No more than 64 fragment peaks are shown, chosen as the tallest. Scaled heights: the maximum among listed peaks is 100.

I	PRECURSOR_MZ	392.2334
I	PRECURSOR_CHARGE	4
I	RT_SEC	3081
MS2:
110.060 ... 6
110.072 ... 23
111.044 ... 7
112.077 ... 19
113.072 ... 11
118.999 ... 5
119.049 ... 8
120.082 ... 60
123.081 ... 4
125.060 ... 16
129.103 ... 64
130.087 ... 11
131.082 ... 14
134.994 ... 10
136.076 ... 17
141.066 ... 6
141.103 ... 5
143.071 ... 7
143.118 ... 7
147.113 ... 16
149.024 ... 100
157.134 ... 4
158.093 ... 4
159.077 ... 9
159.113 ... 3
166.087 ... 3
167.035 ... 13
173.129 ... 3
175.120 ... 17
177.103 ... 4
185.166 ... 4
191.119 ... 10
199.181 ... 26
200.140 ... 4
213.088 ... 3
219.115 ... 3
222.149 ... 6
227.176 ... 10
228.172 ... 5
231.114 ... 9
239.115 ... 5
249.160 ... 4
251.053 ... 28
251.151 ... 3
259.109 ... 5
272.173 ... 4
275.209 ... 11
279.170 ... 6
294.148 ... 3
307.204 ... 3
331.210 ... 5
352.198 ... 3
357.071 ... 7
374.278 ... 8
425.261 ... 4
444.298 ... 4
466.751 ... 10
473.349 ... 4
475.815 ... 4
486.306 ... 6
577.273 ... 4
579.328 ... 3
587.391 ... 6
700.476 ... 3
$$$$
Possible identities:
  GTENLTHLINVVKK (firm, 99%)
Modifications: none
Molecular formula: C69H120N20O21
Theoretical neutral mass: 1564.8937 Da
Precursor error: +6.9 ppm
Explained intensity: 26%
Source protein: Formate--tetrahydrofolate ligase (ftsH, Q1PUK7)
Taxon: Kuenenia stuttgartiensis
Order taken from the database: G1-T2, E3-T6, H7-L8
Matched peaks:
* 110.072 = imm. H
* 129.103 = y1-H2O
* 130.087 = y1-NH3
* 131.082 = a2
* 141.066 = b2-H2O
* 147.113 = y1
* 159.077 = b2
* 275.209 = y2
* 374.278 = y3
* 473.349 = y4
* 475.815 = y8++
* 587.391 = y5
* 700.476 = y6

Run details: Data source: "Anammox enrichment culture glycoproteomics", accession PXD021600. The study covers Candidatus Kuenenia stuttgartensis and Candidatus Brocadia sapporoensis. Conditions of this sample: material: enrichment culture biomass. Digested with trypsin. The instrument was Q Exactive, and the fragmentation method was HCD.